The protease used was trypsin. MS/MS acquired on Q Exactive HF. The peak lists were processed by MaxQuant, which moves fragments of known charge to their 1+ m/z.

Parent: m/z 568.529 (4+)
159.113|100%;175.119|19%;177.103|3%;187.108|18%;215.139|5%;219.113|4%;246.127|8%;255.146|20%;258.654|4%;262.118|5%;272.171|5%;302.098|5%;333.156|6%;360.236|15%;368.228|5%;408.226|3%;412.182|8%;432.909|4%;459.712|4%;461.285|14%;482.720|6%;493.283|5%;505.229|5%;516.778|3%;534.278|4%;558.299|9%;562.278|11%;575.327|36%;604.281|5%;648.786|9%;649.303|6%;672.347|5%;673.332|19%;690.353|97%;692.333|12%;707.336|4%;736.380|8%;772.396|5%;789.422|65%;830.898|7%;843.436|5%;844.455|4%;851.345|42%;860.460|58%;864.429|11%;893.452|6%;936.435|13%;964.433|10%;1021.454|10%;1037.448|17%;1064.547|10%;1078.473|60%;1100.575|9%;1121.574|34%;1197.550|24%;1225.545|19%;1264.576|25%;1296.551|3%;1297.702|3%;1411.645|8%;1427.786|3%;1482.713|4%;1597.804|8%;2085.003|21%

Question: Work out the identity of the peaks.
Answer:
* 175.119 = y1
* 360.236 = y3
* 461.285 = y4
* 575.327 = y5
* 690.353 = y6
* 789.422 = y7
* 860.460 = y8
* 1064.547 = y10
* 1121.574 = y11
* 830.898 = y15^2
* 2085.003 = y19
* 187.108 = b2
* 1037.448 = b9
* 604.281 = b11^2
* 1264.576 = b12
* 1411.645 = b13
* 558.299 = y5-NH3
* 672.347 = y6-H2O
* 673.332 = y6-NH3
* 772.396 = y7-NH3
* 843.436 = y8-NH3
* 159.113 = a2
* 219.113 = internal-FA
* 262.118 = internal-GGF
* 333.156 = internal-GGFA

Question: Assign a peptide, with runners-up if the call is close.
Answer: SVSSLHHC(+57.02)EIGGFAVDNTGKR 0.99